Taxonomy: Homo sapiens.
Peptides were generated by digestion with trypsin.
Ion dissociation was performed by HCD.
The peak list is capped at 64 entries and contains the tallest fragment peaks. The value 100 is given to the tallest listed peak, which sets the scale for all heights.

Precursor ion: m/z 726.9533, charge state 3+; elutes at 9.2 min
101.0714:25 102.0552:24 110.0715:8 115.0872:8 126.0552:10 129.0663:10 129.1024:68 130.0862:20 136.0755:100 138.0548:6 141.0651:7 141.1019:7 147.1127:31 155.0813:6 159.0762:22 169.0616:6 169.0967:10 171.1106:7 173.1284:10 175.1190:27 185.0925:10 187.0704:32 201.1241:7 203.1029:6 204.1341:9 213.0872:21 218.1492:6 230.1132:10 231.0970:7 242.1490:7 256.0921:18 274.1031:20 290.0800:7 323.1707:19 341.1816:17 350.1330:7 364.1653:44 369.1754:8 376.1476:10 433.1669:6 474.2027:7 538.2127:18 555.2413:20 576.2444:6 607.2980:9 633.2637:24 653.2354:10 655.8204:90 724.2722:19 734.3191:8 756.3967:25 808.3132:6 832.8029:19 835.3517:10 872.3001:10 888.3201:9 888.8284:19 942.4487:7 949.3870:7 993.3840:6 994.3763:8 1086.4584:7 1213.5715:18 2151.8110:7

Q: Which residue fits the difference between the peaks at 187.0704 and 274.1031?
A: The match is serine (S): gap 87.0327, residue mass 87.0320.

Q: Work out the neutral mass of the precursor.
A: The neutral mass is 2177.838 Da, from (m/z − 1.00728) × 3.

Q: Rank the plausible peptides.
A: EGSLQC(+57.02)EC(+57.02)EHNTTGPDC(+57.02)GK
Match probability: 99%

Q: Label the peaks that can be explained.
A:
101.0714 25 Imm-Q
102.0552 24 a1+
110.0715 8 Imm-H
115.0872 8 n/a
126.0552 10 n/a
129.0663 10 n/a
129.1024 68 y1-H2O+
130.0862 20 y1-NH3+
136.0755 100 n/a
138.0548 6 n/a
141.0651 7 n/a
141.1019 7 n/a
147.1127 31 y1+
155.0813 6 n/a
159.0762 22 a2+
169.0616 6 b2-H2O+
169.0967 10 n/a
171.1106 7 n/a
173.1284 10 n/a
175.1190 27 n/a
185.0925 10 n/a
187.0704 32 b2+
201.1241 7 n/a
203.1029 6 n/a
204.1341 9 y2+
213.0872 21 n/a
218.1492 6 n/a
230.1132 10 n/a
231.0970 7 y4-H2O++
242.1490 7 n/a
256.0921 18 b3-H2O+
274.1031 20 b3+
290.0800 7 n/a
323.1707 19 n/a
341.1816 17 n/a
350.1330 7 n/a
364.1653 44 y3+
369.1754 8 b4-H2O+
376.1476 10 n/a
433.1669 6 n/a
474.2027 7 n/a
538.2127 18 n/a
555.2413 20 n/a
576.2444 6 y5+
607.2980 9 n/a
633.2637 24 y6+
653.2354 10 n/a
655.8204 90 n/a
724.2722 19 n/a
734.3191 8 y7+
756.3967 25 n/a
808.3132 6 n/a
832.8029 19 y14++
835.3517 10 y8+
872.3001 10 n/a
888.3201 9 y15-NH3++
888.8284 19 n/a
942.4487 7 n/a
949.3870 7 n/a
993.3840 6 n/a
994.3763 8 n/a
1086.4584 7 y10+
1213.5715 18 n/a
2151.8110 7 n/a

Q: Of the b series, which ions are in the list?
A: b2 and b3.